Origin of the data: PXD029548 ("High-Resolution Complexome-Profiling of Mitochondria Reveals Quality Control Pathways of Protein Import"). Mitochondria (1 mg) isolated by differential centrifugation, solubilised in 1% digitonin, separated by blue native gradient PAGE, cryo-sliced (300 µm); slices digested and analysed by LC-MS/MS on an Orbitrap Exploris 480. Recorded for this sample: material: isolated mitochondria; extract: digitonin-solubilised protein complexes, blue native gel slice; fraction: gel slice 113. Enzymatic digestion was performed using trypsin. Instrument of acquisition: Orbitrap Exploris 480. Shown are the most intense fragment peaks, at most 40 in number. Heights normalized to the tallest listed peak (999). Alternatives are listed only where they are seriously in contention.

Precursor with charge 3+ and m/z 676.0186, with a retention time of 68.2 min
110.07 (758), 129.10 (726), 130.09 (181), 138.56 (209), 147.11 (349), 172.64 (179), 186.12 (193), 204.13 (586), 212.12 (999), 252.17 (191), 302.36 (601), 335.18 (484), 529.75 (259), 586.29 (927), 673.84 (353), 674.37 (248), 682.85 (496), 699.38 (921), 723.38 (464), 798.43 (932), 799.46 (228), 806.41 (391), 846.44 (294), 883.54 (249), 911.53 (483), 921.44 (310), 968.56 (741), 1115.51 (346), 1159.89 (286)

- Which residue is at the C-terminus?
  K = lysine.

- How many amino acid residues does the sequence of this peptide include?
  It contains 19 residues.

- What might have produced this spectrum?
  RSENVIVLGHDGSVVEMGK
Assignment confidence: 99%

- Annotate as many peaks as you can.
  110.07 is immonium H; 129.10 is y(1)-H2O; 130.09 is y(1)-NH3; 147.11 is y(1); 186.12 is y(2)-H2O; 204.13 is y(2); 335.18 is y(3); 529.75 is y(10)^2; 586.29 is b(5); 673.84 is b(13)-H2O^2; 682.85 is b(13)^2; 699.38 is b(6); 723.38 is b(14)-H2O^2; 806.41 is y(8); 846.44 is b(16)^2; 883.54 is a(8); 911.53 is b(8); 921.44 is y(9); 968.56 is b(9); 1115.51 is y(11)

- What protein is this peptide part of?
  ATP-dependent permease MDL2, mitochondrial (MDL2, P33311), residues 651 to 669.

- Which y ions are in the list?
  y1, y2, y3, y8, y9, y10 and y11.